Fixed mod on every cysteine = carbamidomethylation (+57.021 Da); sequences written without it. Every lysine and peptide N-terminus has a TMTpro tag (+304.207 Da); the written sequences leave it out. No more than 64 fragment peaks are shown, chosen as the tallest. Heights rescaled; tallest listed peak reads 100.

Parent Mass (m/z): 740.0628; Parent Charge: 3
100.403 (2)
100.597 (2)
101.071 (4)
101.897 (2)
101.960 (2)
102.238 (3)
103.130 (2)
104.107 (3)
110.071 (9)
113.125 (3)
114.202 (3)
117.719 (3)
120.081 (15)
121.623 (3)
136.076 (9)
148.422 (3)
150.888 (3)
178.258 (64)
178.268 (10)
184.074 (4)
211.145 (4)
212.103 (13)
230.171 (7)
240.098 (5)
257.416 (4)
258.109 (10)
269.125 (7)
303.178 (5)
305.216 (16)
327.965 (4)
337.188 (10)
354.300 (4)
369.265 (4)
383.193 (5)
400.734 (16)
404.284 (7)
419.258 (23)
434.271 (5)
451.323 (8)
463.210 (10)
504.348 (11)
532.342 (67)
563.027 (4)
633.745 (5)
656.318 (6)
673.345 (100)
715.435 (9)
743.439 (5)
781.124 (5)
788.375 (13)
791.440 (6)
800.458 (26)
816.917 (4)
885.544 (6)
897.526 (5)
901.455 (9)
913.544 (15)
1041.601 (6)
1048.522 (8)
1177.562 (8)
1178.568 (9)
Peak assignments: 673.345 y5 | 532.342 b2 | 800.458 b5 | 419.258 b1 | 305.216 intact tag | 913.544 b6 | 120.081 imm. F | 212.103 internal PN | 788.375 y6 | 504.348 a2 | 463.210 y3 | 258.109 internal QE | 901.455 y7 | 1178.568 y9 13C | 1177.562 y9 | 1048.522 y8 | 269.125 internal PNG | 1041.601 b7 | 885.544 a6 | 656.318 y5-NH3 | 240.098 internal QE-H2O | 303.178 y2 | 743.439 b4 | 211.145 internal IP | 101.071 imm. Q
Likeliest peptide: NIPNGLQEFLDPLCQR
Match probability: 99%
Modified residues: only the fixed ones | Molecular formula: C91[13C]7H157N25[15N]2O29S | Mass error: +5.8 ppm | Explained intensity: 62% | Bonds covered: 12 of 15 | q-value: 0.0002 | Species: Mus musculus

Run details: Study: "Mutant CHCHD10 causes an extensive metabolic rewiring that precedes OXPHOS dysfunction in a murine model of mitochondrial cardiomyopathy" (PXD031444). The sample was sourced from Mus musculus. Conditions of this sample: material: heart. Cleavage enzyme: trypsin. MS instrument: Orbitrap Fusion Lumos | fragmentation: HCD.